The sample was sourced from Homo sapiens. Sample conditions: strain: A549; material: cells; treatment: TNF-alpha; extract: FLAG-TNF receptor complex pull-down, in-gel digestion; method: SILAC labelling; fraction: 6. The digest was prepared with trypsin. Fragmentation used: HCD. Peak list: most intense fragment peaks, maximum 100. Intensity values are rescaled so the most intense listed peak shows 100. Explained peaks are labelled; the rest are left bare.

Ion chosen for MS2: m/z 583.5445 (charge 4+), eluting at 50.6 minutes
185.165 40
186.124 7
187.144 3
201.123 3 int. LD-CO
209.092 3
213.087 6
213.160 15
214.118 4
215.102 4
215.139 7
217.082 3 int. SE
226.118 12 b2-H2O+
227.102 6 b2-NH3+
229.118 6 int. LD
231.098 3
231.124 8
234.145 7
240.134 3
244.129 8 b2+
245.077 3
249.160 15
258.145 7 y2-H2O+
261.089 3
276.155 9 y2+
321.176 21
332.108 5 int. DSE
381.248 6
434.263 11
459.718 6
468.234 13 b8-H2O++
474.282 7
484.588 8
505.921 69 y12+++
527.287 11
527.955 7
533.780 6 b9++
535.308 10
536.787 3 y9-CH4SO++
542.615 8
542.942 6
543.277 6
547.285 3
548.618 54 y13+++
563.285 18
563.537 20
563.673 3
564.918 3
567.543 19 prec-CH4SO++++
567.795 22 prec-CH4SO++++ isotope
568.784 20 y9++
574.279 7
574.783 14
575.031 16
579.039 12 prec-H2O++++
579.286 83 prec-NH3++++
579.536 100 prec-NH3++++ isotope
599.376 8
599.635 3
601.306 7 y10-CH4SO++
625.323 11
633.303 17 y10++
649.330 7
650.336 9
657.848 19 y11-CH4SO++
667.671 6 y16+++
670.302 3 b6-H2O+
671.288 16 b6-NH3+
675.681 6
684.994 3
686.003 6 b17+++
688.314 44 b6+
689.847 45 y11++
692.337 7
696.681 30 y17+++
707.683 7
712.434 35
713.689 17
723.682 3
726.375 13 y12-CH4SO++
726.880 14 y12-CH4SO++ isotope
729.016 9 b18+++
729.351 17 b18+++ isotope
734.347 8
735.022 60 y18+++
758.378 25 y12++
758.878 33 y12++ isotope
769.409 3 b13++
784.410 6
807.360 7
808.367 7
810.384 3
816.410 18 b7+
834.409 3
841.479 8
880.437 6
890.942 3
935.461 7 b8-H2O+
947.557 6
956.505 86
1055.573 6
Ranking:
- KDSELDKHLESRVEEIM(ox)EK: 99%
PTMs: oxidation on M17 | Formula: C97H163N27O37S | Precursor error: +2.8 ppm | Share of listed intensity explained: 59% | Backbone bonds with an ion: 11 of 18 | From protein: Protein phosphatase 1B (PPM1B, O75688) | Protein positions: 308-326